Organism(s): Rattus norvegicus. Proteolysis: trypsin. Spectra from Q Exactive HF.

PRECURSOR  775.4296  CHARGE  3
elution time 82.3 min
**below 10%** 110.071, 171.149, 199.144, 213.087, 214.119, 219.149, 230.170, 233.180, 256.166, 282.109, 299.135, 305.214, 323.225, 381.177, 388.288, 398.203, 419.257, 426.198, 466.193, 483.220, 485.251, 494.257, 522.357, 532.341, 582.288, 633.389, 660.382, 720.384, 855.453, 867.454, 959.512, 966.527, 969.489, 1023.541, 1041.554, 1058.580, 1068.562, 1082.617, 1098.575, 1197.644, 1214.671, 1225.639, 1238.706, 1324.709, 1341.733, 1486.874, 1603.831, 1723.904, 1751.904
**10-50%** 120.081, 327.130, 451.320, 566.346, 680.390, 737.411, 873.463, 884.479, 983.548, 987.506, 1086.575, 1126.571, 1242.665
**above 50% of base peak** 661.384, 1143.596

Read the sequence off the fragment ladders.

The precursor m/z of 775.4296 at charge 3+ translates to a neutral mass of 2323.267 Da.

y series from the C-terminal end, starting value H2O + H+ (19.018):
y1 451.320: +432.302 = K(+304.21)
y2 566.346: +115.026 = D
y3 680.390: +114.044 = N
y4 737.411: +57.021 = G
y5 884.479: +147.068 = F
y6 983.548: +99.069 = V
y7 1082.617: +99.069 = V
y 1238.706: +156.089 = a gap that fits R, or G + V (order open)
MH+ minus the last y ion: 1085.57 = an unassigned stretch

b ions: N-terminus first, starting mass one proton (1.007):
b1 419.257: +418.250 = N with the terminal +304.21
b2 532.341: +113.084 = L/I
b3 661.384: +129.043 = E
b5 873.463: +212.079 = a gap that fits D + P (order open)
b6 987.506: +114.043 = N
b7 1086.575: +99.069 = V
b8 1143.596: +57.021 = G
b9 1242.665: +99.069 = V
b10 1341.733: +99.068 = V

What the steps support is (tmtpro)-NLE[212.079 Da]NVGVVVFGNDK(tmtpro); they leave the rest open. Any L could be I.

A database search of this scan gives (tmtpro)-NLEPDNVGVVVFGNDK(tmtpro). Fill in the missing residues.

212.079: PD, 212.080 by calculation
Calculated mass 2323.267 Da; observed 2323.267 Da.

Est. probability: 0.99
Peak annotations: y1 = 451.320; y2 = 566.346; y3 = 680.390; y4 = 737.411; y5 = 884.479; y6 = 983.548; y7 = 1082.617; y9 = 1238.706; b1 = 419.257; b2 = 532.341; b3 = 661.384; b5 = 873.463; b6 = 987.506; b7 = 1086.575; b8 = 1143.596; b9 = 1242.665; b10 = 1341.733; y4-NH3 = 720.384; y5-NH3 = 867.454; y6-NH3 = 966.527; y10-H2O++ = 660.382; b5-H2O = 855.453; b6-H2O = 969.489; b7-H2O = 1068.562; b8-NH3 = 1126.571; b9-NH3 = 1225.639; b10-NH3 = 1324.709; a3 = 633.389; a6 = 959.512; a7 = 1058.580; a9 = 1214.671; internal VV-CO = 171.149; internal VV = 199.144; internal PD = 213.087; internal NV = 214.119; internal VGV = 256.166; internal PDN = 327.130; internal PDNV = 426.198; internal PDNVG = 483.220; internal PDNVGV = 582.288; F immonium = 120.081; cleaved tag = 305.214